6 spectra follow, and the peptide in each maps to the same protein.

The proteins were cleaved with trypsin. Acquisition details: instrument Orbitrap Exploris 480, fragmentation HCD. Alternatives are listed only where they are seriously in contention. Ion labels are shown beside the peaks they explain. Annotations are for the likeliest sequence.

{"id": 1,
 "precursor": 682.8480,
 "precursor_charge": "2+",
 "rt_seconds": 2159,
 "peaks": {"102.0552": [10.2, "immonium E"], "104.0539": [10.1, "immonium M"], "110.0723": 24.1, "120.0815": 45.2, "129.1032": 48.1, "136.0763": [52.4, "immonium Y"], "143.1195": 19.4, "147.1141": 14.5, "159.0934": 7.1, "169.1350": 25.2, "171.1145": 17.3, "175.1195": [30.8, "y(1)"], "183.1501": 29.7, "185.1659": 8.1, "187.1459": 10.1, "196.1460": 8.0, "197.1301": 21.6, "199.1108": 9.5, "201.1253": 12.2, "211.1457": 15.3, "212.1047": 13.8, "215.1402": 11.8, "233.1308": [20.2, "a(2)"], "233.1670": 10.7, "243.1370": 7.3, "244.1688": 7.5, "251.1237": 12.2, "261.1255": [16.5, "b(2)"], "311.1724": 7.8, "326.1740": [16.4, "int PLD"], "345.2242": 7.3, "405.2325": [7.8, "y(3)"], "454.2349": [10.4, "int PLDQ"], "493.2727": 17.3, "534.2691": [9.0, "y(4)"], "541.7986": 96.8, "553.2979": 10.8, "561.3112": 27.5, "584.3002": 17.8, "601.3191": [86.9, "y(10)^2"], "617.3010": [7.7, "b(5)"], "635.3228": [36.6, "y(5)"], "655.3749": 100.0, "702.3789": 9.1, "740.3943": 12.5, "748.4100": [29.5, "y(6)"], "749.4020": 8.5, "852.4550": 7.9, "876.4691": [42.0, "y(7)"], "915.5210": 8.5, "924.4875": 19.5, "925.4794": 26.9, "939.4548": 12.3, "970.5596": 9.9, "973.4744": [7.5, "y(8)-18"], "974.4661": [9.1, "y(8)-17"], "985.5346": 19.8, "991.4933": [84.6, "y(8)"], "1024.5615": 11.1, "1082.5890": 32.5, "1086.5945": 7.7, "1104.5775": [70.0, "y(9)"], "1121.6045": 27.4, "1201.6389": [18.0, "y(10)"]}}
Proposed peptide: YPLDQITEMVR, very strong, 99%

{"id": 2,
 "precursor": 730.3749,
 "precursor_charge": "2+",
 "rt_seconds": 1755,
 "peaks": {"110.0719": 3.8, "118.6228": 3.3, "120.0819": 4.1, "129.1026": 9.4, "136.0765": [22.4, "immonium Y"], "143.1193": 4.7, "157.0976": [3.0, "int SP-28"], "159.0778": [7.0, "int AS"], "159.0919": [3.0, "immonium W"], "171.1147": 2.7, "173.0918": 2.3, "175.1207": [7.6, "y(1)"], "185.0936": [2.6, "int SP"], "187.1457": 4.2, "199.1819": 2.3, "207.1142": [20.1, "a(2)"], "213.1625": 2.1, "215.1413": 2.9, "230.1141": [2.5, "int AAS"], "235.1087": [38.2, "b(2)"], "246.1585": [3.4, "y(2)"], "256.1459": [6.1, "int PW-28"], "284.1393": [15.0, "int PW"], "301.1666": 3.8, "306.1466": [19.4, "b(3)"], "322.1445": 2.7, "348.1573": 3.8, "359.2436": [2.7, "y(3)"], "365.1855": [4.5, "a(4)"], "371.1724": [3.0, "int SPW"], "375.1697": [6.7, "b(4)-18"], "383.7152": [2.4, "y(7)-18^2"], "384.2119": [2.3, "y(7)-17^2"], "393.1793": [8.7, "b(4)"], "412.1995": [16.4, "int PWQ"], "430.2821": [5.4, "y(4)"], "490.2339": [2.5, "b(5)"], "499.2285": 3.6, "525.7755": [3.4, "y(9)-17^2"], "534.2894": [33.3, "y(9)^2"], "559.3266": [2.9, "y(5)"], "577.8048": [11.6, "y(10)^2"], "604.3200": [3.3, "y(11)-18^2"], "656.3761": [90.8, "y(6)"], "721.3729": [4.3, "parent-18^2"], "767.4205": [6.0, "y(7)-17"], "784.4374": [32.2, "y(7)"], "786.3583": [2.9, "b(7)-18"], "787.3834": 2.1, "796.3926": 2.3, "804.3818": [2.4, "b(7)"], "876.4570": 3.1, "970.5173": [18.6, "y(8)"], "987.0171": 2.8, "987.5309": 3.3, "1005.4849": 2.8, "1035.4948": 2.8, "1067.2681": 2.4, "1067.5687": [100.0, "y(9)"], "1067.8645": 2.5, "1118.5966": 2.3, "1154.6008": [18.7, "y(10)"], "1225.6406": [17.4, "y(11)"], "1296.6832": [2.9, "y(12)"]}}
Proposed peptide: YAASPWQPEALAR, very strong, 99%

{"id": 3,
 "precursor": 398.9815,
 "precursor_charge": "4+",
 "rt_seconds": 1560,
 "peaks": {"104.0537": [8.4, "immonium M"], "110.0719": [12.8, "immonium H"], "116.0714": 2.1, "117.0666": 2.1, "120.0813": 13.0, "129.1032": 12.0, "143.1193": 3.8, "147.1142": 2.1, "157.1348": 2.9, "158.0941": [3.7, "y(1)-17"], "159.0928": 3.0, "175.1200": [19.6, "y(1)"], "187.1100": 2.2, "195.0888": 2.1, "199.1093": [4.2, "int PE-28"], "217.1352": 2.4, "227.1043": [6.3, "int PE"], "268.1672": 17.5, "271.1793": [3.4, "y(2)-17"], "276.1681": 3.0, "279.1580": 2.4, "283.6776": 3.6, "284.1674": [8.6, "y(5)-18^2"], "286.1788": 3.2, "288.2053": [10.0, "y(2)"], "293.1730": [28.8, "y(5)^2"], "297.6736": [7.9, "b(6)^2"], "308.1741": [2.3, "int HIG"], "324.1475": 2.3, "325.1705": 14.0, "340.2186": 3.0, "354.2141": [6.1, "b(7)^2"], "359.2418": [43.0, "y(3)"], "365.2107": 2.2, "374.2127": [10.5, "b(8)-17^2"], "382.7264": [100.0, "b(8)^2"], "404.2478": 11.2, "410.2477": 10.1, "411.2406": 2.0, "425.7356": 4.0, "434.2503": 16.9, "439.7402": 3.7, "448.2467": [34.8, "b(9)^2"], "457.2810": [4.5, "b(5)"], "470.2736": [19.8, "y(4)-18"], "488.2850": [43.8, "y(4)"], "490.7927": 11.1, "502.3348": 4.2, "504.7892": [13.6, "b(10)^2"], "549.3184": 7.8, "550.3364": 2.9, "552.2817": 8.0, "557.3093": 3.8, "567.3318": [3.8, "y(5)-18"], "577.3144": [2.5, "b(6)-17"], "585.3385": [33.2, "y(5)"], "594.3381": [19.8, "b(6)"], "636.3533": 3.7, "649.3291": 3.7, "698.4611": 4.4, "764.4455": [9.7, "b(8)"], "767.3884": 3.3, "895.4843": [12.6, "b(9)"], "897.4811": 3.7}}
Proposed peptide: KGSIAHIGMLPEALR, very strong, 99%

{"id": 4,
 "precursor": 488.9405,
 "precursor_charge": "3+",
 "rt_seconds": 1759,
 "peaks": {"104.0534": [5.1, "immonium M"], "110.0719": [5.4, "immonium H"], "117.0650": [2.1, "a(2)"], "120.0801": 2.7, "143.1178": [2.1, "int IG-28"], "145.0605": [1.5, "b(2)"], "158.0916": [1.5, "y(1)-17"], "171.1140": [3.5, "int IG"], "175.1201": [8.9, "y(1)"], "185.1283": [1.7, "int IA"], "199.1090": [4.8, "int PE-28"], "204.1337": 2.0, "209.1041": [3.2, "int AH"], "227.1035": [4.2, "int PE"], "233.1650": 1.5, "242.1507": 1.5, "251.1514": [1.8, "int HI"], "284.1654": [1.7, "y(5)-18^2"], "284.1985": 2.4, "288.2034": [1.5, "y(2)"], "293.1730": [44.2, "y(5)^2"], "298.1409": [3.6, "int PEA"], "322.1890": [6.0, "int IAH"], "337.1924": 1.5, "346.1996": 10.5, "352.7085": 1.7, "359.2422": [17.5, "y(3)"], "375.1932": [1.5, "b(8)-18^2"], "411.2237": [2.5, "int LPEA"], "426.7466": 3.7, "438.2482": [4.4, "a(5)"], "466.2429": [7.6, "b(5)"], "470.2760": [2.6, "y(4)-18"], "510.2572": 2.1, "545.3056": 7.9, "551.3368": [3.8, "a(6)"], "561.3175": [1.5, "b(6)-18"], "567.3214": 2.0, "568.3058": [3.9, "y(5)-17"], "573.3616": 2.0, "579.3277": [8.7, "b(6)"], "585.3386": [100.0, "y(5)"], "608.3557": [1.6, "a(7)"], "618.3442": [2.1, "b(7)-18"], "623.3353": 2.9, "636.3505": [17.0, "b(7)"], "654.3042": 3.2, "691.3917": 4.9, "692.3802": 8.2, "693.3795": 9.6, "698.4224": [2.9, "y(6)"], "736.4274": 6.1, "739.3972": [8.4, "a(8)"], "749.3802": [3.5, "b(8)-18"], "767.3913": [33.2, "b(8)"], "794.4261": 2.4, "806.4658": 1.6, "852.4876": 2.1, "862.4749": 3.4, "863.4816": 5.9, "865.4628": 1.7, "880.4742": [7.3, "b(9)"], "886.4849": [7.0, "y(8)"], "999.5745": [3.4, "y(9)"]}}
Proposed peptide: GSIAHIGMLPEALR, very strong, 99%

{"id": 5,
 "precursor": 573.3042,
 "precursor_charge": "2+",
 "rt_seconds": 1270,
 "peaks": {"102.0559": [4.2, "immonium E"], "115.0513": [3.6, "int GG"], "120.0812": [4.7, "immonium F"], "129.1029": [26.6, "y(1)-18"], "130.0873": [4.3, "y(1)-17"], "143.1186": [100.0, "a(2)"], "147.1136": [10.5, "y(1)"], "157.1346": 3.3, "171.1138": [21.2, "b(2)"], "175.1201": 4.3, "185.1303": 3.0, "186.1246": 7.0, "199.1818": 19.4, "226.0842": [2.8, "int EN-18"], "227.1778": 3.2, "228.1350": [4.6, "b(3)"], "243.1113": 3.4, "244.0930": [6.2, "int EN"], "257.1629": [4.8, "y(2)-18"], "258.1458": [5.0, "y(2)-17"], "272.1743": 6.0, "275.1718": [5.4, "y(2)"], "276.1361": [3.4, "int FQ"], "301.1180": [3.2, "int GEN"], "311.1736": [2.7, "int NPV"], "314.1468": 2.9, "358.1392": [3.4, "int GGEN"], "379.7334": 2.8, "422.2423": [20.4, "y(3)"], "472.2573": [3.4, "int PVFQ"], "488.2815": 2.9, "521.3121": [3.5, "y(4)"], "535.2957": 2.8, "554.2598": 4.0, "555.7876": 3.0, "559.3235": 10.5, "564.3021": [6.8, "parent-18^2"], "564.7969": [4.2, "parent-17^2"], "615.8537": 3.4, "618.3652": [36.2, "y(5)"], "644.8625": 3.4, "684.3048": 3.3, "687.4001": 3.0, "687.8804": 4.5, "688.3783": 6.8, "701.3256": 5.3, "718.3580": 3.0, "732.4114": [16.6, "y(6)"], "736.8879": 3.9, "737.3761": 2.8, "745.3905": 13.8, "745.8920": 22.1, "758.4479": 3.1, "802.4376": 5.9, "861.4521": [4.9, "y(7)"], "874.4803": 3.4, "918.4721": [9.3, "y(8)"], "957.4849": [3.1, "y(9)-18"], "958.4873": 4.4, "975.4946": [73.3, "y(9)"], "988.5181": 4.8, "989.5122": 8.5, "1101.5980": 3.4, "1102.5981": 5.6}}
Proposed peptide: GIGGENPVFQK, very strong, 99%

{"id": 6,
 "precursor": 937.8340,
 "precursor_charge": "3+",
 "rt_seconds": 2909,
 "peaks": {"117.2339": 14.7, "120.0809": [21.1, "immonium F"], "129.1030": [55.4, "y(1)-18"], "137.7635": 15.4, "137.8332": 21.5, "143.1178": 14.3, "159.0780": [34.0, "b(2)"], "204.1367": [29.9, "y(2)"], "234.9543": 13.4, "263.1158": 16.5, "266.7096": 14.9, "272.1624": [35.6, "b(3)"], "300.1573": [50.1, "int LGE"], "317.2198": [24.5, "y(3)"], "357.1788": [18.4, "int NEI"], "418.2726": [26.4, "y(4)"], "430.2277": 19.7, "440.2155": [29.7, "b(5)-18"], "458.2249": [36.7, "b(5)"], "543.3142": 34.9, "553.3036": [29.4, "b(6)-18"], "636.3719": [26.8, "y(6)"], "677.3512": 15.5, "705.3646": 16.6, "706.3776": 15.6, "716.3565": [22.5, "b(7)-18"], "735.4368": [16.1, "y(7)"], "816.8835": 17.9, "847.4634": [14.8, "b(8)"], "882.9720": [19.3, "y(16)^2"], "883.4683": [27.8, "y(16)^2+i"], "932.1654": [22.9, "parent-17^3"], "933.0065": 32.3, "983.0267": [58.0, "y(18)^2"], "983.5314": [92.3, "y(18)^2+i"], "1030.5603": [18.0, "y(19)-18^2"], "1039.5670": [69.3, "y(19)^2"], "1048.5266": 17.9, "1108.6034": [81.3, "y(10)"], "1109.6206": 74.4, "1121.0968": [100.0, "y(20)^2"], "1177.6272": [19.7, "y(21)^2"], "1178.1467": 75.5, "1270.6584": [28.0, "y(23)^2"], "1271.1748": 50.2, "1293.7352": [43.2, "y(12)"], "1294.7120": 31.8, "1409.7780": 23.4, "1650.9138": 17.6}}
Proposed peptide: TGLGELYLTVNEIDGKPFEVFATIGK, very strong, 99%

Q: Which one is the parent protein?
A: Ribonucleoside-diphosphate reductase (C3Y92_19175, A0A4P6HQG1, Solidesulfovibrio carbinolicus).

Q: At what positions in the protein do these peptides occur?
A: YAASPWQPEALAR (39-51), YPLDQITEMVR (692-702), KGSIAHIGMLPEALR (845-859), GSIAHIGMLPEALR (846-859), TGLGELYLTVNEIDGKPFEVFATIGK (964-989), GIGGENPVFQK (1024-1034).

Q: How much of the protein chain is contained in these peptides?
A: Sequence coverage is 7% (76 of 1096 residues).